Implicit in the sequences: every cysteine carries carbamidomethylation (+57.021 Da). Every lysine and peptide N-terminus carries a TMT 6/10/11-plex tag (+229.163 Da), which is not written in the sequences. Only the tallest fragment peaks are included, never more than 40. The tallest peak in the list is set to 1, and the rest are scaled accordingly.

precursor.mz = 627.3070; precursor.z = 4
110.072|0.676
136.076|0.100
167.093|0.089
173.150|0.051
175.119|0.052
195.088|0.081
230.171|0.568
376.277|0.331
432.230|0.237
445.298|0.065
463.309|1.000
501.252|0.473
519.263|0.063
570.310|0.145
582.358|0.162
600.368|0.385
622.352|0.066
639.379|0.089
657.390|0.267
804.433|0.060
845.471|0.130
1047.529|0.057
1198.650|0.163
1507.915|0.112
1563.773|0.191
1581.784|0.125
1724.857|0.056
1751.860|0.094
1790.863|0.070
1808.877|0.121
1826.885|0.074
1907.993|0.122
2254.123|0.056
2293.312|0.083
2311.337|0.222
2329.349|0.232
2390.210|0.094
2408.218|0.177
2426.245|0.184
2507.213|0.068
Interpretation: SDS[Phospho]PENKYSDSTGHSK
Estimated confidence: 0.95
Mods: phosphorylation on S3 | Formula: C94[13C]12H168N24[15N]3O40P | Monoisotopic mass: 2505.1993 Da | Mass error: -0.2 ppm | Matched intensity: 73% | Bonds covered: 8 of 15 | Protein match: WW domain-containing adapter protein with coiled-coil (WAC, Q9BTA9) | Location: 62-77 | Species: Homo sapiens | Order not shown by the fragments: S1-D2, P4-Y8, S9-D10, S11-T12
Interpreted peaks:
110.072|0.676 immonium H
136.076|0.100 immonium Y
167.093|0.089 int(GH-28)
173.150|0.051 none
175.119|0.052 none
195.088|0.081 int(GH)
230.171|0.568 tag ion
376.277|0.331 y1
432.230|0.237 b2
445.298|0.065 y2-18
463.309|1.000 y2
501.252|0.473 b3-98
519.263|0.063 none
570.310|0.145 none
582.358|0.162 y3-18
600.368|0.385 y3
622.352|0.066 none
639.379|0.089 y4-18
657.390|0.267 y4
804.433|0.060 none
845.471|0.130 y6
1047.529|0.057 y8
1198.650|0.163 b7-98
1507.915|0.112 none
1563.773|0.191 b10-98
1581.784|0.125 none
1724.857|0.056 none
1751.860|0.094 b12-98
1790.863|0.070 none
1808.877|0.121 b13-98
1826.885|0.074 none
1907.993|0.122 y13
2254.123|0.056 none
2293.312|0.083 none
2311.337|0.222 none
2329.349|0.232 none
2390.210|0.094 none
2408.218|0.177 none
2426.245|0.184 none
2507.213|0.068 none

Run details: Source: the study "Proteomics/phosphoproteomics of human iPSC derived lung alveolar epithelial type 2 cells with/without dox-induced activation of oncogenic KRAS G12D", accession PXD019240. The sample was obtained from Homo sapiens. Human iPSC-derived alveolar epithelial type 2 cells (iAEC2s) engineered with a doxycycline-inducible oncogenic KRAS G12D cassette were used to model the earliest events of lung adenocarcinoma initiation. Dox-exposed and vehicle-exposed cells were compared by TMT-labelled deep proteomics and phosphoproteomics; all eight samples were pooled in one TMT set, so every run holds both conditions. Sample conditions: strain: iPSC line with NKX2-1 GFP and SFTPC tdTomato reporters; material: iPSC-derived alveolar epithelial type 2 cells; genotype: doxycycline-inducible KRAS G12D in AAVS1; extract: phosphopeptide enrichment; tmt mix: doxycycline vs vehicle. The digest was prepared with trypsin. The instrument in this experiment was Q Exactive HF-X. The peak lists were processed by MaxQuant, which moves fragments of known charge to their 1+ m/z.